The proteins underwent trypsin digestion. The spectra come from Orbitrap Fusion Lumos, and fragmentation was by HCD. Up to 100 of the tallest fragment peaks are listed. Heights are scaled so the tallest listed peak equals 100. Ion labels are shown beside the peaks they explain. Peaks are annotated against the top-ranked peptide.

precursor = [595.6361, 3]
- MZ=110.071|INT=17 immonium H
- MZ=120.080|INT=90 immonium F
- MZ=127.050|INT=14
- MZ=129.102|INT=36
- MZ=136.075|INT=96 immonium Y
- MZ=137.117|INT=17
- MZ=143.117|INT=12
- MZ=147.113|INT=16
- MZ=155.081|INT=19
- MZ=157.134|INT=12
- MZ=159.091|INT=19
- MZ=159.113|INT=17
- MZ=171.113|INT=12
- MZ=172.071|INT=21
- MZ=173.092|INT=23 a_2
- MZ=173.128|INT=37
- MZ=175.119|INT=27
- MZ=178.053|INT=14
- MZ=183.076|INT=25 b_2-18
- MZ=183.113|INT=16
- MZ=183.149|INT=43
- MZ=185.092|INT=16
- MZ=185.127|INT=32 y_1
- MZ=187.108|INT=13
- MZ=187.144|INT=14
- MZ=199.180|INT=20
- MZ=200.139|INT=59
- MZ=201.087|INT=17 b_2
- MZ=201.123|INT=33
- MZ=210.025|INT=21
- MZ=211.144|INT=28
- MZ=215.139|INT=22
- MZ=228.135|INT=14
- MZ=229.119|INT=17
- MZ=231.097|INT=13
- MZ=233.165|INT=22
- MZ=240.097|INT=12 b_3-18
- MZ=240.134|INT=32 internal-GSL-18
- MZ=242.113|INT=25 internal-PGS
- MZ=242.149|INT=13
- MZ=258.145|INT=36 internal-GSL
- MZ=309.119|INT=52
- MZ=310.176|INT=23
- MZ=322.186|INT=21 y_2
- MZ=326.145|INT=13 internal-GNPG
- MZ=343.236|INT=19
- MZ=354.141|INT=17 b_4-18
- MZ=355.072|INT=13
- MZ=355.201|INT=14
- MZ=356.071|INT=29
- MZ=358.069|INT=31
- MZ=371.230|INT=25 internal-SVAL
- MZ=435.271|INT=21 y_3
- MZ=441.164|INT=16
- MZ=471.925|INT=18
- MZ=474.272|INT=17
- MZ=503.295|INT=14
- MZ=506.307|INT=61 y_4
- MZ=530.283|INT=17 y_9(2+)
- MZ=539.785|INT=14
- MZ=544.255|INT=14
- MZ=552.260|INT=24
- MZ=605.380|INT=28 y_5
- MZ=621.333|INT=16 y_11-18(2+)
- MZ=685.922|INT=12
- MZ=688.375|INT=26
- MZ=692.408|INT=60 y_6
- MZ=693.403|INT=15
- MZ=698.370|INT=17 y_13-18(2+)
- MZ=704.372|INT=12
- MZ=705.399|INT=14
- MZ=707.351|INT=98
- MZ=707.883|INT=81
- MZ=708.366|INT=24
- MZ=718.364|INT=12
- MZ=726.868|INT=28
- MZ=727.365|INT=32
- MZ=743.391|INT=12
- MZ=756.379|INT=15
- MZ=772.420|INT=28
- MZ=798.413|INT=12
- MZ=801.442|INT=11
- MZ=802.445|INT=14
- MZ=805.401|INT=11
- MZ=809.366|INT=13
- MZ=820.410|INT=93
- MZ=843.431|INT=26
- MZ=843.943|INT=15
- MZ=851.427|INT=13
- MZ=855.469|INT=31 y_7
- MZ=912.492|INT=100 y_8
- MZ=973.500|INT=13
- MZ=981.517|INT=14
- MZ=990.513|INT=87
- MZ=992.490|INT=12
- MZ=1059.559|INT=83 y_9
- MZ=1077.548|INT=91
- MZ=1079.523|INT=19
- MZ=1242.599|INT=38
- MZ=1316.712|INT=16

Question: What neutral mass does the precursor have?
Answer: 1783.886 Da [(m/z − 1.00728) × 3].

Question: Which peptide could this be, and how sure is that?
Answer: EAGNPGSLFGYSVALHR[+10.0083] (very strong, 99%)

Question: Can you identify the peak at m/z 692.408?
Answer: m/z: 692.408 | Ion: y_6 | Description: the last 6 residues (SVALHR), charge 1+

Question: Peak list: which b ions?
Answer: b2.

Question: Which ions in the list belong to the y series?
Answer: y1, y2, y3, y4, y5, y6, y7, y8 and y9.

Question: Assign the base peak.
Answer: At m/z 912.492 the ion is y_8, which denotes the last 8 residues (GYSVALHR), charge 1+.